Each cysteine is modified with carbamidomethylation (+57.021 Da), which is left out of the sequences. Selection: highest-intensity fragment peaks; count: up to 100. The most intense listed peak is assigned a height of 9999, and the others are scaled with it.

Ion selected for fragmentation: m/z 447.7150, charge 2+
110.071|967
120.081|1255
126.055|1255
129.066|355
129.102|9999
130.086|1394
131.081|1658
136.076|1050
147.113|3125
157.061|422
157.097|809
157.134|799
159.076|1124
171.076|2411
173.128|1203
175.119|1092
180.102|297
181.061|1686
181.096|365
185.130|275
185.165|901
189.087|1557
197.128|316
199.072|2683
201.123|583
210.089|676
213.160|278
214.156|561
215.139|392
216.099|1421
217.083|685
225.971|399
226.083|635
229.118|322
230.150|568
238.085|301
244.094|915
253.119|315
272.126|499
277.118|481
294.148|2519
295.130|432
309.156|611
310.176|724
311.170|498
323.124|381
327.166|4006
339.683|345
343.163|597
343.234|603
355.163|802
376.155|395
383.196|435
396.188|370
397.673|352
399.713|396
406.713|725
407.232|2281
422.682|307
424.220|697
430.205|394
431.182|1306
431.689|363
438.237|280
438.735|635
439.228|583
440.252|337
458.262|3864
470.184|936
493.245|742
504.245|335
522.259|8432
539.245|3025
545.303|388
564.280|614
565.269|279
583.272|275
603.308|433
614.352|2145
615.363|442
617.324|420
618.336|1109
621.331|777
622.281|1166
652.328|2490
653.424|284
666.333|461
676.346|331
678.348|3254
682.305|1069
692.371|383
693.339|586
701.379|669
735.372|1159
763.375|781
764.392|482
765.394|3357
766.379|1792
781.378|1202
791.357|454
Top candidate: ESGVDLM[Oxidation]K, very high
PTMs: oxidation on M7
Calculated monoisotopic mass: 893.4164 Da
Error: -1.1 ppm
Intensity explained: 48%
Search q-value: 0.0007
Ions assigned:
y1-H2O: 129.102
y4: 522.259
y4-CH4SO: 458.262
y7: 765.394
y6: 678.348
y1: 147.113
b2-H2O: 199.072
y2: 294.148
y3: 407.232
y6-CH4SO: 614.352
a2: 189.087
y1-NH3: 130.086
b5-H2O: 470.184
b4-H2O: 355.163
y5: 621.331
b2: 217.083
y3-CH4SO: 343.234
y2-CH4SO: 230.150
int GVD: 272.126
y5^2: 311.170
y2-NH3: 277.118
y7^2: 383.196
y5-H2O: 603.308
int DLM[Oxidation]: 376.155
y6^2: 339.683
y4-H2O: 504.245
y4-NH3^2: 253.119
b6-H2O: 583.272
Likely co-fragmented peptide: NELDNYK (2+), giving b2 244.094, y2 310.176, y3 424.220, y4 539.245, y5 652.328, y6 781.378

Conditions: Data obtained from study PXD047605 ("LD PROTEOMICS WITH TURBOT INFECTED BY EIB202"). Sample source (organism): Scophthalmus maximus. Experimental condition: material: liver lipid droplets; time: 48 hours post-injection; treatment: PBS injection (control). The protein sample was treated with trypsin for digestion. The peptide ions were fragmented by HCD; the mass spectrometer was Q Exactive HF.